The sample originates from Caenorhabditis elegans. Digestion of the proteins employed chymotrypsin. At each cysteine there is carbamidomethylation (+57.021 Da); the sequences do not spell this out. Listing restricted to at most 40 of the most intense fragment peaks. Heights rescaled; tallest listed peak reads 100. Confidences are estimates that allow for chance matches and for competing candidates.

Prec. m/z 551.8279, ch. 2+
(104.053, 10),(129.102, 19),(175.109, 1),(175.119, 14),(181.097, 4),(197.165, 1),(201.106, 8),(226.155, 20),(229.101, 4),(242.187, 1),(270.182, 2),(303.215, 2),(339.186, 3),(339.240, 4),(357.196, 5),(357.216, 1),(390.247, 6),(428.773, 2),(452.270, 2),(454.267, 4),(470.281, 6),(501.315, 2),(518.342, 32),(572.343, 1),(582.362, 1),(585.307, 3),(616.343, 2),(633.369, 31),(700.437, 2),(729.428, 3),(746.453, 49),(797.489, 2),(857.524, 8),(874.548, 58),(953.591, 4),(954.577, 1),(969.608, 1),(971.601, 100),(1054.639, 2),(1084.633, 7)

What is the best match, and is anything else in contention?
  MPKLDKSKR, strong

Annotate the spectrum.
971.601,y8
874.548,y7
746.453,y6
518.342,y4
633.369,y5
226.155,internal PK
175.119,y1
104.053,imm(M)
201.106,a2
857.524,y7-NH3
390.247,y3
470.281,b4
357.196,b3
229.101,b2
339.240,internal PKL
953.591,y8-H2O
454.267,internal PKLD
585.307,b5
339.186,b3-H2O
729.428,y6-NH3
616.343,y5-NH3
428.773,y7-H2O(2+)
303.215,y2
452.270,b4-H2O
501.315,y4-NH3
357.216,internal KLD
582.362,internal PKLDK
242.187,internal KL
954.577,y8-NH3

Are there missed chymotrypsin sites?
Number missed: 1, directly after L4.

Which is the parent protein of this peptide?
Synaptonemal complex protein 4 (syp-4, Q9N5K3), residues 232 to 240.

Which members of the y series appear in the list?
y1, y2, y3, y4, y5, y6, y7 and y8.

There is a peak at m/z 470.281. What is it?
The ion b4 gives the peak at m/z 470.281; it corresponds to the first 4 residues (MPKL), charge 1+.